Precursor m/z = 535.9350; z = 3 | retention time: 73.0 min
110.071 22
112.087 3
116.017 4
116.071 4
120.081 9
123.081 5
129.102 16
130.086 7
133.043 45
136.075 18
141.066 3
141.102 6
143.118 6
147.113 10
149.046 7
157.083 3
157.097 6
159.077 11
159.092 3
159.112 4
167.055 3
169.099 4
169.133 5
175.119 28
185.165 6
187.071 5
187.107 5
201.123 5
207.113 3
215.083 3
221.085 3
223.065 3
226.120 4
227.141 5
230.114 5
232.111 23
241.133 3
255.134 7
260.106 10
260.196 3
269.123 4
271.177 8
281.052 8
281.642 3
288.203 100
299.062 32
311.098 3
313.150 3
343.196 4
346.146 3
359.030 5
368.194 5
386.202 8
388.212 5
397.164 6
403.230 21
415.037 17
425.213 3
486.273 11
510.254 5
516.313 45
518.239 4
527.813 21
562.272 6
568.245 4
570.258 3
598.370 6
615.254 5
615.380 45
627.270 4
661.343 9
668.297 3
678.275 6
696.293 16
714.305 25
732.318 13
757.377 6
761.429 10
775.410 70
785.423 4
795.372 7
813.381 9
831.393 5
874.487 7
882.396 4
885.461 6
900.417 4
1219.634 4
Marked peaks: 288.203 y2; 775.410 y6; 615.380 y5; 133.043 Imm-C(cam); 516.313 y4; 175.119 y1; 714.305 b9-18; 232.111 VC[+57.0215]-28 internal; 403.230 y3; 129.102 a2; 732.318 b9; 159.077 AS internal; 260.106 VC[+57.0215] internal; 813.381 b10-18; 271.177 y2-17; 386.202 b5; 874.487 y7; 157.097 b2; 831.393 b10; 388.212 y6^2; 230.114 ASA internal; 368.194 b5-18; 187.107 SV internal; 627.270 b8-18; 159.112 SV-28 internal; 570.258 b7-18; 141.066 AS-18 internal; 112.087 Imm-R-17
Proposed peptide: VGASASDGSVC[+57.0215]VLDLR
Posterior probability: 0.99
Modifications: carbamidomethylation on C11; Formula: C65H112N20O25S; Calculated monoisotopic mass: 1604.7828 Da; Share of listed intensity explained: 57%; Backbone bonds with an ion: 9 of 15; Measured neutral mass: 1604.783 Da; Order taken from the database: V1-G2, A3-A5, S6-S9

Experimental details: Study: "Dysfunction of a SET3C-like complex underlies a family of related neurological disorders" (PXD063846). Sample species: Mus musculus. The sample: strain: Flp-In T-REx 293; material: cells; genotype: TBLR1 knockout; treatment: bait: wild-type TBLR1-mCherry. Digestion: trypsin. Method used for fragmentation: HCD.